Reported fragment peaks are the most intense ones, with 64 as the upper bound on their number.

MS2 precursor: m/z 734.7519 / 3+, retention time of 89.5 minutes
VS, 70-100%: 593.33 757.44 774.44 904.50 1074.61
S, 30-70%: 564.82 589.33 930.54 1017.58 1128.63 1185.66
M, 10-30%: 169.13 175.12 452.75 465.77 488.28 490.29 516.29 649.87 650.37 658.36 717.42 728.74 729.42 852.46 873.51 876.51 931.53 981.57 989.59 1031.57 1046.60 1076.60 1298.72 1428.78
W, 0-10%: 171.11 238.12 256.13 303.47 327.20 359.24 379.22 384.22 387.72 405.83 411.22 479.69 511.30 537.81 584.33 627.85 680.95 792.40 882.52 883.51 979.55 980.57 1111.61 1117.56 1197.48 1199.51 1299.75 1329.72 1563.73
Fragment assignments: internal-IG = 171.11, y1 = 175.12, internal-GPT-H2O = 238.12, internal-GPT = 256.13, y3 = 359.24, b7^2 = 379.22, y7^2 = 387.72, b8^2 = 452.75, y9^2 = 465.77, y4 = 488.28, b5 = 511.30, y10^2 = 516.29, b10^2 = 537.81, y11^2 = 564.82, y12-H2O^2 = 584.33, y5 = 589.33, y12^2 = 593.33, b12-H2O^2 = 627.85, y13^2 = 649.87, y13^2+i = 650.37, b6 = 658.36, y6 = 717.42, parent-H2O^3 = 728.74, b7 = 757.44, y7 = 774.44, y8 = 873.51, a8 = 876.51, b8 = 904.50, y9 = 930.54, a9 = 989.59, b9 = 1017.58, y10 = 1031.57, b10 = 1074.61, y11-NH3 = 1111.61, y11 = 1128.63, y12 = 1185.66, y13 = 1298.72, b13 = 1329.72, b14 = 1428.78
Hits:
#1 RPIGSFVFLGPTGVGKTELAR (prob. 0.99)
Mods: none | Monoisotopic mass: 2201.2321 Da | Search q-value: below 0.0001 | From protein: ClpC (BATR1942_19040, A0ABN3ZFB9)

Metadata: The specimen is from Bacillus atrophaeus ATCC 9372. Sample conditions: strain: ATCC 9372; material: spores; extract: SDS-PAGE single band, trypsin digest. Digestion was done with trypsin. Data acquired on Q Exactive HF.